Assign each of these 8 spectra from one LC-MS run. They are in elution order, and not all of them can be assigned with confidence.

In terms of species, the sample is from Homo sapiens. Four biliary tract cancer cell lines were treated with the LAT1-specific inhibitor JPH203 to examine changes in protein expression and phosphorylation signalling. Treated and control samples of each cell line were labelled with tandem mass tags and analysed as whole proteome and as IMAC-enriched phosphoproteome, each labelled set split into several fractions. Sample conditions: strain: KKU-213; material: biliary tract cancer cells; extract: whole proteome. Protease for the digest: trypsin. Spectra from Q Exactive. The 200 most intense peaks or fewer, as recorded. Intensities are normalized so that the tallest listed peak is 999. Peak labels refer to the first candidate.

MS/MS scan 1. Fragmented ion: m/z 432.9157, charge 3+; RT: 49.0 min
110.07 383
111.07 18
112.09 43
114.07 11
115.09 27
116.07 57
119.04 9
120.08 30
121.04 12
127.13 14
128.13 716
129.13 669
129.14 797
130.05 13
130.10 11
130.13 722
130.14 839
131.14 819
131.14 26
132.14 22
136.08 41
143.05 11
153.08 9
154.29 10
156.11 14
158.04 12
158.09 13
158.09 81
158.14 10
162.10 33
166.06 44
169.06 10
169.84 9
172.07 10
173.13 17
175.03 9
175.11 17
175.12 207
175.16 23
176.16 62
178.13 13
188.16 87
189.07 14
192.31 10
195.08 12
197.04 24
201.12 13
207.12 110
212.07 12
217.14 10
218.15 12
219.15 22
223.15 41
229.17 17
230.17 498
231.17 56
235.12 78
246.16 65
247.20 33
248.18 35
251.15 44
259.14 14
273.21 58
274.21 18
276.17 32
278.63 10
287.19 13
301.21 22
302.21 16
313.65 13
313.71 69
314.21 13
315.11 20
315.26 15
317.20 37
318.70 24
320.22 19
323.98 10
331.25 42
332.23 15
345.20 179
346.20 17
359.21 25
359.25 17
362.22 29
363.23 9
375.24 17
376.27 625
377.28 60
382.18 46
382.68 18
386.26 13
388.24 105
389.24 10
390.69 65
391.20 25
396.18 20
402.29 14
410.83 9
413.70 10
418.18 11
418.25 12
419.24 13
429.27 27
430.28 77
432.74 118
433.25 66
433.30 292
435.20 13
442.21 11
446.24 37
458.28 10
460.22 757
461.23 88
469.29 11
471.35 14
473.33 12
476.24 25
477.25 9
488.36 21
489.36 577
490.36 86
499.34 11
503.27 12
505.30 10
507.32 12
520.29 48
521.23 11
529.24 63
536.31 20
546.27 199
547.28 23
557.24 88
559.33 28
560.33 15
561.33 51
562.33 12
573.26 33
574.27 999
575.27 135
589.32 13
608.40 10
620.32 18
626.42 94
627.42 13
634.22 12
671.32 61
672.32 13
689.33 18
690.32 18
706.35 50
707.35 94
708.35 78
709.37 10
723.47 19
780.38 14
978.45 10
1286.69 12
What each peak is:
  376.27 y(1) +K[+229.1629]
  489.36 y(2) +L
  626.42 y(3) +H
  313.71 y(3)^2+
  723.47 y(4) +P
  345.20 b(1) +[+229.1629]-D
  460.22 b(2) +D
  574.27 b(3) +N
  671.32 b(4) +P
  359.25 y(1)-17
  471.35 y(2)-18
  608.40 y(3)-18
  442.21 b(2)-18
  557.24 b(3)-17
  396.18 b(5)-17^2+
  317.20 a(1)
  546.27 a(3)
  207.12 int PH-28
  223.15 int HL-28
  235.12 int PH
  251.15 int HL
  110.07 imm H
  230.17 whole tag
  127.13 reporter
  128.13 reporter
  129.13 reporter
  129.14 reporter
  130.13 reporter
  130.14 reporter
  131.14 reporter
  131.14 reporter
  111.07 imm H isotope
  132.14 reporter isotope
  231.17 whole tag isotope
  314.21 y(3)^2+ isotope
  346.20 b(1) isotope
  377.28 y(1) isotope
  461.23 b(2) isotope
  490.36 y(2) isotope
  547.28 a(3) isotope
  575.27 b(3) isotope
  627.42 y(3) isotope
  672.32 b(4) isotope
Proposed peptides:
1. [+229.1629]-DDNPHLK[+229.1629] | confident, 99%

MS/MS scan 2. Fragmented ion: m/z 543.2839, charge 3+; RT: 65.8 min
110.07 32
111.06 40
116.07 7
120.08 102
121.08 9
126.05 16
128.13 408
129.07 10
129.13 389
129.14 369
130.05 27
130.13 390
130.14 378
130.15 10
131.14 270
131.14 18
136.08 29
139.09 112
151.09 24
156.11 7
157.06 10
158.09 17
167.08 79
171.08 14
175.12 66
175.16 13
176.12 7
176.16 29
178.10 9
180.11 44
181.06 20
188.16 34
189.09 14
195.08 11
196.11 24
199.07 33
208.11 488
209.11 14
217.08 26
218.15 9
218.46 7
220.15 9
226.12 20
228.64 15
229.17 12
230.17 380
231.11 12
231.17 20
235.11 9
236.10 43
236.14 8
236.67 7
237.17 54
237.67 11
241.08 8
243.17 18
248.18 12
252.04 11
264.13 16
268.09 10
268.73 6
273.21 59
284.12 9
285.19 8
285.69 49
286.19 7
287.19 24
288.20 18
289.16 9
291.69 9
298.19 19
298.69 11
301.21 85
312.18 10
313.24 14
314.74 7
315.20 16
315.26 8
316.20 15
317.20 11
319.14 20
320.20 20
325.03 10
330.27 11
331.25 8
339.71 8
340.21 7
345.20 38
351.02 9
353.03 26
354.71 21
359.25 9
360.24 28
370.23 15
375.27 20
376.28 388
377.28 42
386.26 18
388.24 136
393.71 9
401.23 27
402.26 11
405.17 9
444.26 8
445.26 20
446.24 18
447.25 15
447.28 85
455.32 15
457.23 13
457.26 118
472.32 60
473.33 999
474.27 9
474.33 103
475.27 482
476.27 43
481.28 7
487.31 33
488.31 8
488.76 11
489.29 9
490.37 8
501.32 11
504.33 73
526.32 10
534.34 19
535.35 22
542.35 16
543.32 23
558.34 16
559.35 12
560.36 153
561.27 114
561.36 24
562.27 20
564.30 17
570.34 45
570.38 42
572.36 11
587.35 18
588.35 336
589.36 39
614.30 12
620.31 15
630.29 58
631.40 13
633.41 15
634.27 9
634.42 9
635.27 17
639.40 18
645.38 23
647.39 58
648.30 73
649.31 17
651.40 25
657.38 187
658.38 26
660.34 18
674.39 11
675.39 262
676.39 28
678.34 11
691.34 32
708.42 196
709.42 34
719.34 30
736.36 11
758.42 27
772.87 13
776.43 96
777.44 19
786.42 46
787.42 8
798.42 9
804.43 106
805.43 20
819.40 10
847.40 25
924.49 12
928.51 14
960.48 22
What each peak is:
  376.28 y(1) +K[+229.1629]
  473.33 y(2) +P
  237.17 y(2)^2+
  570.38 y(3) +P
  285.69 y(3)^2+
  301.21 b(1) +[+229.1629]-A
  388.24 b(2) +S
  475.27 b(3) +S
  588.35 b(4) +L
  675.39 b(5) +S
  804.43 b(6) +E
  359.25 y(1)-17
  455.32 y(2)-18
  639.40 y(4)-98
  320.20 y(4)-98^2+
  370.23 b(2)-18
  457.26 b(3)-18
  570.34 b(4)-18
  657.38 b(5)-18
  786.42 b(6)-18
  960.48 b(8)-98
  273.21 a(1)
  360.24 a(2)
  447.28 a(3)
  560.36 a(4)
  647.39 a(5)
  776.43 a(6)
  189.09 int SE-28
  199.07 int SE-18
  217.08 int SE
  230.17 whole tag
  128.13 reporter
  129.13 reporter
  129.14 reporter
  130.13 reporter
  130.14 reporter
  130.15 reporter
  131.14 reporter
  131.14 reporter
  231.17 whole tag isotope
  237.67 y(2)^2+ isotope
  286.19 y(3)^2+ isotope
  377.28 y(1) isotope
  474.33 y(2) isotope
  476.27 b(3) isotope
  561.36 a(4) isotope
  589.36 b(4) isotope
  658.38 b(5)-18 isotope
  676.39 b(5) isotope
  777.44 a(6) isotope
  787.42 b(6)-18 isotope
  805.43 b(6) isotope
Proposed peptides:
1. [+229.1629]-ASSLSESS[+79.9663]PPK[+229.1629] | fairly confident, 95%

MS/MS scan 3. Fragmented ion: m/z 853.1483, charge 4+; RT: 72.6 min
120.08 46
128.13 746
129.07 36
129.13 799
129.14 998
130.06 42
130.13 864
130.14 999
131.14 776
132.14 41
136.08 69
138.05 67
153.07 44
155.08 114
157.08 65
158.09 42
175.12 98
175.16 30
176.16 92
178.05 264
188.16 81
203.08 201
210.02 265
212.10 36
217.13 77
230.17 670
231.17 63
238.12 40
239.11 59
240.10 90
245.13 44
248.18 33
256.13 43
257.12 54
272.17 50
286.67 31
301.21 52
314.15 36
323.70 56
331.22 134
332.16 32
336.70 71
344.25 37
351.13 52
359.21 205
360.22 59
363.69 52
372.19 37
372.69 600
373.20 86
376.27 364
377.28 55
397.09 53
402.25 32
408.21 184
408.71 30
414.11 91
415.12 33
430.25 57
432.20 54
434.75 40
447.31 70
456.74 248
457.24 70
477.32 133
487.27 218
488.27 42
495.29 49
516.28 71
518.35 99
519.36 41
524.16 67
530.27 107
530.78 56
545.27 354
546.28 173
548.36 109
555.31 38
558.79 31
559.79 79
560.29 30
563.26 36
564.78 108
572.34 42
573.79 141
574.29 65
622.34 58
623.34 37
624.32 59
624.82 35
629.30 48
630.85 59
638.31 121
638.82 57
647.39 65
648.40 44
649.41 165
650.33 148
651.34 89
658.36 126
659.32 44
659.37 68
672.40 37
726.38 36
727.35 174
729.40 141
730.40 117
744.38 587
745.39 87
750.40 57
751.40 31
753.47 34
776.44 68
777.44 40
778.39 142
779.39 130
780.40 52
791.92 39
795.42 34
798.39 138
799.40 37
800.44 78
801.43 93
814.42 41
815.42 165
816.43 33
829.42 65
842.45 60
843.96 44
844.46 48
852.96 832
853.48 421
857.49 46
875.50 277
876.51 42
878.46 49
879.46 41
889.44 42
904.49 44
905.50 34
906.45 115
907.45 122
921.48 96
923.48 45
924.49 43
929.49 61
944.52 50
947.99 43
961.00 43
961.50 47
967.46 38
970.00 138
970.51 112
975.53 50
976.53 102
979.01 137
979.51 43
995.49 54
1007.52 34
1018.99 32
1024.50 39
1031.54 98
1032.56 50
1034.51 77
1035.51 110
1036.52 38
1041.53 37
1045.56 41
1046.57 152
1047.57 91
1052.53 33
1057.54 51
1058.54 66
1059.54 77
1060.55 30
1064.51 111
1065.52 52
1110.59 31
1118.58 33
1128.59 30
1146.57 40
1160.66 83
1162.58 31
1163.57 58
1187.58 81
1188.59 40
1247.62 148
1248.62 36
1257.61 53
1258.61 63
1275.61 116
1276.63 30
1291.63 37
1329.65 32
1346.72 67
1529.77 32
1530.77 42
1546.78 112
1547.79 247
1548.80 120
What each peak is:
  376.27 y(1) +K[+229.1629]
  477.32 y(2) +T
  548.36 y(3) +A
  649.41 y(4) +T
  875.50 y(6) +PE
  572.34 b(3) +[+229.1629]-RGE
  286.67 b(3)^2+
  744.38 b(5) +GD
  372.69 b(5)^2+
  815.42 b(6) +A
  408.21 b(6)^2+
  456.74 b(7)^2+ +P
  1059.54 b(8) +F
  530.27 b(8)^2+
  1146.57 b(9) +S
  573.79 b(9)^2+
  1275.61 b(10) +E
  638.31 b(10)^2+
  857.49 y(6)-18
  944.52 y(7)-98
  516.28 y(8)-98^2+
  1018.99 y(17)-98^2+
  555.31 b(3)-17
  726.38 b(5)-18
  727.35 b(5)-17
  363.69 b(5)-18^2+
  798.39 b(6)-17
  1041.53 b(8)-18
  564.78 b(9)-18^2+
  1257.61 b(10)-18
  629.30 b(10)-18^2+
  1031.54 a(8)
  1118.58 a(9)
  1247.62 a(10)
  238.12 int PGT-18
  256.13 int PGT
  314.15 int PFS-18
  332.16 int PFS
  120.08 imm F
  230.17 whole tag
  128.13 reporter
  129.13 reporter
  129.14 reporter
  130.13 reporter
  130.14 reporter
  131.14 reporter
  132.14 reporter isotope
  231.17 whole tag isotope
  373.20 b(5)^2+ isotope
  377.28 y(1) isotope
  408.71 b(6)^2+ isotope
  457.24 b(7)^2+ isotope
  530.78 b(8)^2+ isotope
  574.29 b(9)^2+ isotope
  638.82 b(10)^2+ isotope
  745.39 b(5) isotope
  816.43 b(6) isotope
  876.51 y(6) isotope
  1032.56 a(8) isotope
  1060.55 b(8) isotope
  1248.62 a(10) isotope
  1258.61 b(10)-18 isotope
Proposed peptides:
1. [+229.1629]-RGEGDAPFSEPGTTS[+79.9663]TQRPSS[+79.9663]PETATK[+229.1629] | doubtful, 15%
2. [+229.1629]-RGEGDAPFSEPGTTSTQRPS[+79.9663]S[+79.9663]PETATK[+229.1629] | doubtful, 15%
3. [+229.1629]-RGEGDAPFSEPGTT[+79.9663]STQRPSS[+79.9663]PETATK[+229.1629] | doubtful, 15%
4. [+229.1629]-RGEGDAPFSEPGTTST[+79.9663]QRPSS[+79.9663]PETATK[+229.1629] | doubtful, 10%
Too few site-determining ions to place the modification firmly.

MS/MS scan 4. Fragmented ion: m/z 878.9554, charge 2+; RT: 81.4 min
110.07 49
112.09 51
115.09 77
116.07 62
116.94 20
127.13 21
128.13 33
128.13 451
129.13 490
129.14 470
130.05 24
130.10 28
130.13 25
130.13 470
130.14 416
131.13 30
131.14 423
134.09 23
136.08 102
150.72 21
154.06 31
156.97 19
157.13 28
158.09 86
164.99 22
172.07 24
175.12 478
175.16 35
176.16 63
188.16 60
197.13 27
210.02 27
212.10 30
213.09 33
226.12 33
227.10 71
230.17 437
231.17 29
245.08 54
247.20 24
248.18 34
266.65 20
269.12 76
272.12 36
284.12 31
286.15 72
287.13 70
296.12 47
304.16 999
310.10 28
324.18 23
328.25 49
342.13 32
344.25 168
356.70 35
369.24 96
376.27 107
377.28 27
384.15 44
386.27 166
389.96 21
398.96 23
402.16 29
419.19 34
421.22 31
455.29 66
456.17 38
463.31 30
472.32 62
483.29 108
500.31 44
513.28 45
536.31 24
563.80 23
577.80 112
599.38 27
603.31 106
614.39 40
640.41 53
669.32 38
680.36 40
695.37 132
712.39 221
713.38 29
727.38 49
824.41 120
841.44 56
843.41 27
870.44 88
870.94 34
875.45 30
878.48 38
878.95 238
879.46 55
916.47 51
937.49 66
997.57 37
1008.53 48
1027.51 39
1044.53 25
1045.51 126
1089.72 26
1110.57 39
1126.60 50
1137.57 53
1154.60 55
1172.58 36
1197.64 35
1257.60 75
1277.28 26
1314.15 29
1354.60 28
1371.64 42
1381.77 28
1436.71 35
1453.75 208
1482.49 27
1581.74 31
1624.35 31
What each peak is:
  175.12 y(1) +R
  304.16 y(2) +E
  419.19 y(3) +D
  603.31 y(5) +AL
  916.47 y(8) +LAE
  1045.51 y(9) +E
  1257.60 y(11) +PD
  1371.64 y(12) +N
  386.27 b(1) +[+229.1629]-R
  500.31 b(2) +N
  712.39 b(4) +PD
  841.44 b(5) +E
  513.28 b(7)^2+ +LA
  1154.60 b(8) +E
  577.80 b(8)^2+
  1453.75 b(11) +ALD
  727.38 b(11)^2+
  158.09 y(1)-17
  286.15 y(2)-18
  287.13 y(2)-17
  402.16 y(3)-17
  1027.51 y(9)-18
  1354.60 y(12)-17
  483.29 b(2)-17
  695.37 b(4)-17
  824.41 b(5)-17
  937.49 b(6)-17
  1008.53 b(7)-17
  1137.57 b(8)-17
  1436.71 b(11)-17
  472.32 a(2)
  1126.60 a(8)
  870.44 p-17^2+
  878.95 p^2+
  212.10 int NP
  213.09 int PD
  245.08 int DE
  272.12 int AEA
  342.13 int PDE
  456.17 int NPDE
  112.09 imm R-17
  230.17 whole tag
  127.13 reporter
  128.13 reporter
  128.13 reporter
  129.13 reporter
  129.14 reporter
  130.13 reporter
  130.13 reporter
  130.14 reporter
  131.13 reporter
  131.14 reporter
  231.17 whole tag isotope
  870.94 p-17^2+ isotope
  879.46 p^2+ isotope
Proposed peptides:
1. [+229.1629]-RNPDELAEALDER | confident, 99%

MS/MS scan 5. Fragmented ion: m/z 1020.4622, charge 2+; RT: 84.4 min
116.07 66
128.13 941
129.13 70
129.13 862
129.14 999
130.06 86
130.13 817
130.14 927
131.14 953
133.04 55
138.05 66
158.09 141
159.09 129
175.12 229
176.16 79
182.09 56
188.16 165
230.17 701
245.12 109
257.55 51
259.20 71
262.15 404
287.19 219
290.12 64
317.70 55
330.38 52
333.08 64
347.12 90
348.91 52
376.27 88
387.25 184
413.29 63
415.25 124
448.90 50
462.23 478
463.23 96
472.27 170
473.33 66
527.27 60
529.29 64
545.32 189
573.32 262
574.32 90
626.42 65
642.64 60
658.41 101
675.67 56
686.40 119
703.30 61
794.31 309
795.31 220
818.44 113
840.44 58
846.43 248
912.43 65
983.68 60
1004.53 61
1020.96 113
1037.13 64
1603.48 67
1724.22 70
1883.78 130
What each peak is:
  175.12 y(1) +R
  262.15 y(2) +S
  462.23 y(4) +AE
  794.31 y(7) +C[+57.0215]GD
  287.19 b(1) +[+229.1629]-G
  415.25 b(2) +Q
  472.27 b(3) +G
  573.32 b(4) +T
  686.40 b(5) +I
  846.43 b(6) +C[+57.0215]
  158.09 y(1)-17
  245.12 y(2)-17
  259.20 a(1)
  387.25 a(2)
  545.32 a(4)
  658.41 a(5)
  818.44 a(6)
  333.08 int DC[+57.0215]G
  347.12 int C[+57.0215]W
  133.04 imm C(cam)
  159.09 imm W
  230.17 whole tag
  128.13 reporter
  129.13 reporter
  129.13 reporter
  129.14 reporter
  130.13 reporter
  130.14 reporter
  131.14 reporter
  463.23 y(4) isotope
  574.32 b(4) isotope
  795.31 y(7) isotope
Proposed peptides:
1. [+229.1629]-GQGTIC[+57.0215]WVDC[+57.0215]GDAESR | confident, 99%

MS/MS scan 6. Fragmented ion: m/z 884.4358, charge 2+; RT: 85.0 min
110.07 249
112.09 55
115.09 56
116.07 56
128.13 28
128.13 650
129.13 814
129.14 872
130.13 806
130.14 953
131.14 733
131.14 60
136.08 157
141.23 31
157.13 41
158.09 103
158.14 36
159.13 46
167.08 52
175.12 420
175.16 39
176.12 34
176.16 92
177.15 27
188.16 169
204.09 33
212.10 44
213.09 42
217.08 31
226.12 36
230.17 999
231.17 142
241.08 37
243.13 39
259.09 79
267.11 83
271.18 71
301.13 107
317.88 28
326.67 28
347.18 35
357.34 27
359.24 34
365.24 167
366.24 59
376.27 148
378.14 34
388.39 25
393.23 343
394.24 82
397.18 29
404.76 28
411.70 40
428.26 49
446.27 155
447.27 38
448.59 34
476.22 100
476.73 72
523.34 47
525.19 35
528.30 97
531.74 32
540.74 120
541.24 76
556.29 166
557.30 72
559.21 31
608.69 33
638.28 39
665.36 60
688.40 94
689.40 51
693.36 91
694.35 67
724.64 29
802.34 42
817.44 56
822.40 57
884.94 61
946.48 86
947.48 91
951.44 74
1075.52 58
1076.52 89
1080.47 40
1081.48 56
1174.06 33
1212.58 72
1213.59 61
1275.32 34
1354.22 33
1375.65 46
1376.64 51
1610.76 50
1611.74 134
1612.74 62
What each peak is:
  175.12 y(1) +R
  359.24 y(3) +AL
  446.27 y(4) +S
  688.40 y(6) +LE
  817.44 y(7) +E
  946.48 y(8) +E
  1075.52 y(9) +E
  1212.58 y(10) +H
  1375.65 y(11) +Y
  393.23 b(1) +[+229.1629]-Y
  556.29 b(2) +Y
  693.36 b(3) +H
  822.40 b(4) +E
  951.44 b(5) +E
  1080.47 b(6) +E
  540.74 b(6)^2+
  158.09 y(1)-17
  271.18 y(2)-17
  428.26 y(4)-18
  531.74 b(6)-18^2+
  365.24 a(1)
  528.30 a(2)
  665.36 a(3)
  217.08 int ES
  241.08 int EE-18
  243.13 int EL
  259.09 int EE
  267.11 int HE
  301.13 int YH
  525.19 int HEEE
  559.21 int YHEE
  110.07 imm H
  112.09 imm R-17
  136.08 imm Y
  230.17 whole tag
  128.13 reporter
  128.13 reporter
  129.13 reporter
  129.14 reporter
  130.13 reporter
  130.14 reporter
  131.14 reporter
  131.14 reporter
  176.12 y(1) isotope
  231.17 whole tag isotope
  366.24 a(1) isotope
  394.24 b(1) isotope
  447.27 y(4) isotope
  541.24 b(6)^2+ isotope
  557.30 b(2) isotope
  689.40 y(6) isotope
  694.35 b(3) isotope
  947.48 y(8) isotope
  1213.59 y(10) isotope
  1376.64 y(11) isotope
Proposed peptides:
1. [+229.1629]-YYHEEELESALR | fairly confident, 90%

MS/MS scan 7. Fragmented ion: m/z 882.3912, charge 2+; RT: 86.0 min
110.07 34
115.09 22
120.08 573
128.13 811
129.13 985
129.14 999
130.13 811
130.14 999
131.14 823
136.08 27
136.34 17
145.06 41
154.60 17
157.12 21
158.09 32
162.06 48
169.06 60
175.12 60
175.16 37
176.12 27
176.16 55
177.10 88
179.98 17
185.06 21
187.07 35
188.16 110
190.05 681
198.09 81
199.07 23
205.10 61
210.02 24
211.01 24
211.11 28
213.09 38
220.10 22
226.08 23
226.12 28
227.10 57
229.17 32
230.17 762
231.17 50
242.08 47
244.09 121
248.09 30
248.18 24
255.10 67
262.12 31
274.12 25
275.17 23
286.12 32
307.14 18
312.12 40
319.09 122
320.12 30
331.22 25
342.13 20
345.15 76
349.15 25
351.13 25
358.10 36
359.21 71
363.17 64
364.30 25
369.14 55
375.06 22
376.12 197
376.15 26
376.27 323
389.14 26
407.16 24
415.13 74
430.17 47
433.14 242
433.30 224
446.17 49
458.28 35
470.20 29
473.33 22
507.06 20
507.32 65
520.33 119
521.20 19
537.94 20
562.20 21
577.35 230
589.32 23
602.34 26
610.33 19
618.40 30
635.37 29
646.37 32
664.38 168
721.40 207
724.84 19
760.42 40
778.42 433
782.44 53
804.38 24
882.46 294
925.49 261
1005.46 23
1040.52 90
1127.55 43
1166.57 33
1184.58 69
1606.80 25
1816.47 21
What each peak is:
  376.27 y(1) +K[+229.1629]
  433.30 y(2) +G
  520.33 y(3) +S
  577.35 y(4) +G
  664.38 y(5) +S
  721.40 y(6) +G
  778.42 y(7) +G
  925.49 y(8) +F
  1040.52 y(9) +D
  1127.55 y(10) +S
  1184.58 y(11) +G
  190.05 b(1) +[+42.0106]-M[+15.9949]
  319.09 b(2) +E
  376.12 b(3) +G
  433.14 b(4) +G
  646.37 y(5)-18
  760.42 y(7)-18
  255.10 b(2)-64
  312.12 b(3)-64
  358.10 b(3)-18
  369.14 b(4)-64
  415.13 b(4)-18
  562.20 b(5)-18
  162.06 a(1)
  145.06 int GS
  169.06 int EG-18
  177.10 int GF-28
  187.07 int EG
  205.10 int GF
  226.08 int EGG-18
  244.09 int EGG
  262.12 int GGF
  320.12 int DFG
  349.15 int GFGS
  407.16 int FGSD
  120.08 imm F
  230.17 whole tag
  128.13 reporter
  129.13 reporter
  129.14 reporter
  130.13 reporter
  130.14 reporter
  131.14 reporter
  231.17 whole tag isotope
Proposed peptides:
1. [+42.0106]-M[+15.9949]EGGFGSDFGGSGSGK[+229.1629] | confident, 99%

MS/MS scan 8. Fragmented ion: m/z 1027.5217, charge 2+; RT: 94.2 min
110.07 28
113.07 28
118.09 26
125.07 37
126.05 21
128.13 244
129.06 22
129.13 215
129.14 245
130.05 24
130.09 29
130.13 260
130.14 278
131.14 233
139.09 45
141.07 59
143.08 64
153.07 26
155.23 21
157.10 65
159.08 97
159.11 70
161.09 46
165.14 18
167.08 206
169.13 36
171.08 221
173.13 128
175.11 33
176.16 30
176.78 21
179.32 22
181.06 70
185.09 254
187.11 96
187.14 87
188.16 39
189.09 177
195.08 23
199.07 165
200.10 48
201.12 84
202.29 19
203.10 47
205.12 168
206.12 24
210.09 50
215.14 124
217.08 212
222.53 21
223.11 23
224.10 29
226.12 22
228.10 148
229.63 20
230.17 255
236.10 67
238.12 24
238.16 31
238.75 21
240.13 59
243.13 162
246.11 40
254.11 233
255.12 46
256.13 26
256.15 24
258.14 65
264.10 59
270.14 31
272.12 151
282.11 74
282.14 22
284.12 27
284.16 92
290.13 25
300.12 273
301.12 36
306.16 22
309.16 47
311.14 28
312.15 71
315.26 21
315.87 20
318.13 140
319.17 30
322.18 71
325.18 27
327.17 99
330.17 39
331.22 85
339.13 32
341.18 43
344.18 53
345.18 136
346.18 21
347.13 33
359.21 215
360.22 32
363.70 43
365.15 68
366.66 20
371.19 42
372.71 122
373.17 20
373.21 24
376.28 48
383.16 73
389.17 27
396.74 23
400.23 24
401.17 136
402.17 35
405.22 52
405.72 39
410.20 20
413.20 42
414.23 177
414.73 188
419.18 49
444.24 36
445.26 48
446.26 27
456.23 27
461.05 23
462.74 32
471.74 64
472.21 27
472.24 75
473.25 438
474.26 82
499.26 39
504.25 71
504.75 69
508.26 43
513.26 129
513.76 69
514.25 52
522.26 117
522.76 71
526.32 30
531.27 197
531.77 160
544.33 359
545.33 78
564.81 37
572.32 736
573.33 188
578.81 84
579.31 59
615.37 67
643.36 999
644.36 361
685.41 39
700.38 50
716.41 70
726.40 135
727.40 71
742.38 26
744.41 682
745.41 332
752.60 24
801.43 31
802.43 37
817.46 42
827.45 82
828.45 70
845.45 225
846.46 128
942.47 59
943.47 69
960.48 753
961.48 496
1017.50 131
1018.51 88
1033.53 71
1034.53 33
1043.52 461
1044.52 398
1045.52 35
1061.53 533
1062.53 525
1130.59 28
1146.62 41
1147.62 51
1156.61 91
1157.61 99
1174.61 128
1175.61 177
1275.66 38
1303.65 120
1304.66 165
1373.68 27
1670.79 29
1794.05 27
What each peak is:
  118.09 y(1) +V
  205.12 y(2) +S
  306.16 y(3) +T
  359.21 b(1) +[+229.1629]-E
  473.25 b(2) +N
  572.32 b(3) +V
  643.36 b(4) +A
  744.41 b(5) +T
  845.45 b(6) +T
  960.48 b(7) +D
  1061.53 b(8) +T
  1174.61 b(9) +L
  1303.65 b(10) +E
  187.11 y(2)-18
  345.18 y(4)-18
  444.24 y(5)-18
  456.23 b(2)-17
  726.40 b(5)-18
  827.45 b(6)-18
  942.47 b(7)-18
  1043.52 b(8)-18
  1156.61 b(9)-18
  331.22 a(1)
  445.26 a(2)
  544.33 a(3)
  615.37 a(4)
  716.41 a(5)
  817.46 a(6)
  1033.53 a(8)
  1146.62 a(9)
  1275.66 a(10)
  141.07 int GT-18
  157.10 int VG
  159.08 int GT
  161.09 int ST-28
  171.08 int ST-18
  173.13 int TV-28
  175.11 int TT-28
  185.09 int TT-18
  187.14 int TL-28
  189.09 int ST
  199.07 int TD-18
  201.12 int TV
  203.10 int TT
  215.14 int TL
  217.08 int TD
  228.10 int GTS-18
  240.13 int TVG-18
  243.13 int LE
  246.11 int GTS
  258.14 int TVG
  272.12 int STT-18
  290.13 int STT
  300.12 int TTD-18
  312.15 int DTL-18
  318.13 int TTD
  330.17 int DTL
  344.18 int TLE
  373.21 int VATT
  389.17 int ATTD
  419.18 int TTDT
  230.17 whole tag
  128.13 reporter
  129.13 reporter
  129.14 reporter
  130.13 reporter
  130.14 reporter
  131.14 reporter
  206.12 y(2) isotope
  301.12 int TTD-18 isotope
  346.18 y(4)-18 isotope
  360.22 b(1) isotope
  446.26 a(2) isotope
  474.26 b(2) isotope
  545.33 a(3) isotope
  573.33 b(3) isotope
  644.36 b(4) isotope
  727.40 b(5)-18 isotope
  745.41 b(5) isotope
  828.45 b(6)-18 isotope
  846.46 b(6) isotope
  961.48 b(7) isotope
  1034.53 a(8) isotope
  1044.52 b(8)-18 isotope
  1045.52 b(8)-18 2nd isotope
  1062.53 b(8) isotope
  1147.62 a(9) isotope
  1157.61 b(9)-18 isotope
  1175.61 b(9) isotope
  1304.66 b(10) isotope
Proposed peptides:
1. [+229.1629]-ENVATTDTLESTTVGTSV | confident, 99%